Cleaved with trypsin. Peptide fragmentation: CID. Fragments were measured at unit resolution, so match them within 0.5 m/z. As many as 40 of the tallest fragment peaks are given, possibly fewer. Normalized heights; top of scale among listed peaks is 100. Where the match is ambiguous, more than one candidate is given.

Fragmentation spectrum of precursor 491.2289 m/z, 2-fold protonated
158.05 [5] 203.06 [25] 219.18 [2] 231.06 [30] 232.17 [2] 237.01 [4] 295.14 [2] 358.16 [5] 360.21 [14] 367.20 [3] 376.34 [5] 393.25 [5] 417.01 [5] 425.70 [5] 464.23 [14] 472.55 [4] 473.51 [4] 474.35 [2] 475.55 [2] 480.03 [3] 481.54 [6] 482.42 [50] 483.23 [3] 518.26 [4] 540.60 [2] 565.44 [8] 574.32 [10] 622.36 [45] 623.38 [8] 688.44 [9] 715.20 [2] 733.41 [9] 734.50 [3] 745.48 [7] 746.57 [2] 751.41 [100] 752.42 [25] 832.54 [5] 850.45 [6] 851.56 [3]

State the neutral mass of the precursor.
With 1.00728 as the proton mass, (m/z − 1.00728) × 2 = 980.443 Da.

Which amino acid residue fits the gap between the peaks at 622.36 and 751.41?
The gap equals 129.05 and corresponds to glutamate (E), which has a residue mass of 129.04.

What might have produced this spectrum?
MVEGTARSM
Conf.: high
Other candidates: none

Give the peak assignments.
203.06 -> a2+, 219.18 -> y2-H2O+, 231.06 -> b2+, 237.01 -> y2+, 360.21 -> b3+, 393.25 -> y3+, 464.23 -> y4+, 482.42 -> parent-H2O++, 518.26 -> b5+, 565.44 -> y5+, 622.36 -> y6+, 623.38 -> y6+ iso1, 733.41 -> y7-H2O+, 734.50 -> y7-H2O+ iso1, 745.48 -> b7+, 746.57 -> b7+ iso1, 751.41 -> y7+, 752.42 -> y7+ iso1, 850.45 -> y8+, 851.56 -> y8+ iso1

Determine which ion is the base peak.
mz=751.41; ion=y7+; description=the last 7 residues (EGTARSM), charge 1+

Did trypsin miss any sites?
1 missed: after R7.